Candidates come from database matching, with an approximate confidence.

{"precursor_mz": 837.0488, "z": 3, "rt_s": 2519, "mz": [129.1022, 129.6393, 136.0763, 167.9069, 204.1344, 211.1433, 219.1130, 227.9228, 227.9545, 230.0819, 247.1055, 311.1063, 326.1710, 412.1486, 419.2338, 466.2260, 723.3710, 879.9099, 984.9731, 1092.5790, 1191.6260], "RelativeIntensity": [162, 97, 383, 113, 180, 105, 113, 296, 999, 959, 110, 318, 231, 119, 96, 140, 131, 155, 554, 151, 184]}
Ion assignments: y1-H2O at 129.1022; Imm-Y at 136.0763; y2 at 204.1344; PI internal at 211.1433; b2-CH4SO at 247.1055; b2 at 311.1063; PID internal at 326.1710; b3 at 412.1486; y4 at 466.2260; y6 at 723.3710; y14^2+ at 879.9099; y16^2+ at 984.9731; y9 at 1092.5790; y10 at 1191.6260
Top candidate: YM[Oxidation]TEPIDEYC[Carbamidomethyl]VQQLKEFDGK
Est. probability: 0.90
PTMs: oxidation on M2 and carbamidomethylation on C10
Monoisotopic mass: 2508.1189 Da
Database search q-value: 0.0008
Specificity: one end was not made by the enzyme

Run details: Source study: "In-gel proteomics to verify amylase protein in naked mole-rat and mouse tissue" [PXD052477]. Organisms in this study: Mus musculus and Heterocephalus glaber. The digestion used trypsin. Note that the data were acquired on Orbitrap Exploris 480 with HCD fragmentation.